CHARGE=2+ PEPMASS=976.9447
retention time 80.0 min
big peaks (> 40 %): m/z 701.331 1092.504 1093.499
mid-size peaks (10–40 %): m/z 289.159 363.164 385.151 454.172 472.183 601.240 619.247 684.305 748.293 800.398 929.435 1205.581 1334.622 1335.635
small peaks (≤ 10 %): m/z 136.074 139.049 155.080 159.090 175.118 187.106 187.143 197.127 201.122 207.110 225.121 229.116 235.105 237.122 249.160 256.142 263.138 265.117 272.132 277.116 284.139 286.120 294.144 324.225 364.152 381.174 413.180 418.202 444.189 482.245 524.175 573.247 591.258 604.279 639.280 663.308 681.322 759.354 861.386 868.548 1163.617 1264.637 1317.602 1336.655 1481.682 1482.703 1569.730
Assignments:
136.074	immonium Y
159.090	immonium W
175.118	y1
197.127	a2
201.122	internal EV-CO
207.110	b2-H2O
225.121	b2
229.116	internal EV
235.105	internal SF
256.142	internal PW-CO
272.132	y2-NH3
277.116	internal FE
284.139	internal PW
289.159	y2
385.151	b3
413.180	internal PWE
418.202	y3
444.189	a4
454.172	b4-H2O
472.183	b4
524.175	internal C[Carbamidomethyl]SFE
591.258	a5
601.240	b5-H2O
604.279	y4
619.247	b5
684.305	y5-NH3
701.331	y5
748.293	b6
800.398	y6
861.386	b7
929.435	y7
1092.504	y8
1093.499	y8 isotope
1205.581	y9
1317.602	y10-NH3
1334.622	y10
1335.635	y10 isotope
1481.682	y11
ID: [Gln->pyro-Glu]-QLC[Carbamidomethyl]SFEIYEVPWENR (0.99)
PTMs: cyclisation to pyroglutamate on the N-terminus and carbamidomethylation on C3
Elemental formula: C89H125N21O27S
Error: -1.3 ppm
Bond coverage: 13 of 14

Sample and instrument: Taxon: Homo sapiens. Proteins were cut into peptides with trypsin. MS2 spectra: HCD, acquired on Q Exactive.